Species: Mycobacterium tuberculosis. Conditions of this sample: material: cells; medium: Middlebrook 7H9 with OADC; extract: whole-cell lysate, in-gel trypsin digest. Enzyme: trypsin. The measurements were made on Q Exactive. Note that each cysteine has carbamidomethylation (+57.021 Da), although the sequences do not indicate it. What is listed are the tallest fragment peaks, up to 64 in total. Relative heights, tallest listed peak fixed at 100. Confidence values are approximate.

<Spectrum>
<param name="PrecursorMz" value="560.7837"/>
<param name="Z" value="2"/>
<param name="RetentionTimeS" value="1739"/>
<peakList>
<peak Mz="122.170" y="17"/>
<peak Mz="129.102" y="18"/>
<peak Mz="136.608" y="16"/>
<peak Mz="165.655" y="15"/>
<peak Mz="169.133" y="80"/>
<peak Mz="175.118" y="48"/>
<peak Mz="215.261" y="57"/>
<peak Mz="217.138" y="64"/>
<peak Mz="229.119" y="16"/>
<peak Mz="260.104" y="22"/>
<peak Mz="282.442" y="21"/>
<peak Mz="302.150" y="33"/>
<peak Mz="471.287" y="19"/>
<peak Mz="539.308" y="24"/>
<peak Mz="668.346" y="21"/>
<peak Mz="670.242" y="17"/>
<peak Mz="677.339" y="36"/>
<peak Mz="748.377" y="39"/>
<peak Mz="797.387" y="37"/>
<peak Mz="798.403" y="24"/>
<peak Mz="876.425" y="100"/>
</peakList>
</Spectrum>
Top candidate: IMGAASAVGMGR (fairly confident, 90%)
PTMs: none
Theoretical neutral mass: 1119.5529 Da
Precursor error: -0.0 ppm
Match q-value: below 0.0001
From protein: Acyl-CoA dehydrogenase FadE12 (fadE12, P9WQG3)
Position in protein: 246-257
Neutral mass: 1119.553 Da
Order taken from the database: I1-M2, S6-G11
Peak annotations:
ion	m/z
y1	175.118
y7	677.339
y8	748.377
y10	876.425
b3	302.150
a2	217.138
internal MGA	260.104